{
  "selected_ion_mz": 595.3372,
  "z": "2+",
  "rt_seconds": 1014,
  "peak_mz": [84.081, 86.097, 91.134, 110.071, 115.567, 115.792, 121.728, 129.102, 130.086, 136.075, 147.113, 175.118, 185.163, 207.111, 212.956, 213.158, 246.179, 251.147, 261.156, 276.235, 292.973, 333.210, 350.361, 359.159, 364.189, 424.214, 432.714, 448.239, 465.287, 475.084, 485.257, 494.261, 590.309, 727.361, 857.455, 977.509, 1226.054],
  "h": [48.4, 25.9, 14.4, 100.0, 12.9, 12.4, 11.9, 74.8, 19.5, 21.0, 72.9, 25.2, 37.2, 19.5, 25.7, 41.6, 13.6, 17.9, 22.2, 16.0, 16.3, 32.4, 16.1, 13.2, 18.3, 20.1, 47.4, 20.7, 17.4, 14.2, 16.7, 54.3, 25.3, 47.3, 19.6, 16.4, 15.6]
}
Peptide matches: {"VLLHHAAN[Deamidated]SVK": "confident, 99%"}
Theoretical neutral mass: 1188.6615 Da; Error: -1.4 ppm; Protein's organism: Bos taurus; Order not shown by the fragments: V1-L2
What each peak is:
m/z 110.071: imm. H
m/z 129.102: y1-H2O
m/z 147.113: y1
m/z 84.081: imm. K-NH3
m/z 432.714: y8²⁺
m/z 727.361: y7
m/z 213.158: b2
m/z 185.163: a2
m/z 333.210: y3
m/z 86.097: imm. L/I
m/z 590.309: y6
m/z 448.239: y4
m/z 857.455: b8
m/z 130.086: y1-NH3
m/z 364.189: y7²⁺
m/z 251.147: LH internal
m/z 977.509: y9
m/z 246.179: y2

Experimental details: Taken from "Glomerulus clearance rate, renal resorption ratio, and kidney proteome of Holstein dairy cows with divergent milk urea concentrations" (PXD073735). Sample origin: Bos taurus. Conditions of this sample: strain: German Holstein; material: kidney cortex and medulla; medium: total mixed ration, 15% crude protein. The digestion used trypsin. Instrument of acquisition: Q Exactive HF.